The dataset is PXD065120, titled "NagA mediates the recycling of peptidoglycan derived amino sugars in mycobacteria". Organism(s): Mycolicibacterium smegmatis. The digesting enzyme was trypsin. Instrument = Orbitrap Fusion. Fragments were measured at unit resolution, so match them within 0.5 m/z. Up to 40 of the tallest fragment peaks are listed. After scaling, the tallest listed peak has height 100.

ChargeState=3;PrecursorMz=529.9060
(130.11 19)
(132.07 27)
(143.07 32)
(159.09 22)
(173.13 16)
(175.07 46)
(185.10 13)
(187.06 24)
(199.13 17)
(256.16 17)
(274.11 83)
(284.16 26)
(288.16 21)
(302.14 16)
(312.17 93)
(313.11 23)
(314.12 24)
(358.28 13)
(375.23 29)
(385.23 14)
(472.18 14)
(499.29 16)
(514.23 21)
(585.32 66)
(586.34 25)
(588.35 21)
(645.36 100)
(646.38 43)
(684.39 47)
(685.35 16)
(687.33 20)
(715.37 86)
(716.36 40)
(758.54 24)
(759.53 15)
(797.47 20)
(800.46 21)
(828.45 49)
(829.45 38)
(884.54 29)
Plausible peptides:
1. DWDDTASLVASDHR, probability 99%
Mods: none
Calculated monoisotopic mass: 1586.6961 Da
Mass error: +0.0 ppm
Share of listed intensity explained: 38%
Protein match: Pyridine nucleotide-disulfide oxidoreductase dimerization region (gorA, I7G0D4)
Order taken from the database: D1-W2, D3-A6, S11-D12
Interpreted peaks:
* 159.09 = imm W
* 175.07 = y1
* 274.11 = a2
* 284.16 = b2-18
* 302.14 = b2
* 312.17 = y2
* 514.23 = y4
* 585.32 = y5
* 684.39 = y6
* 685.35 = y6 iso1
* 797.47 = y7
* 884.54 = y8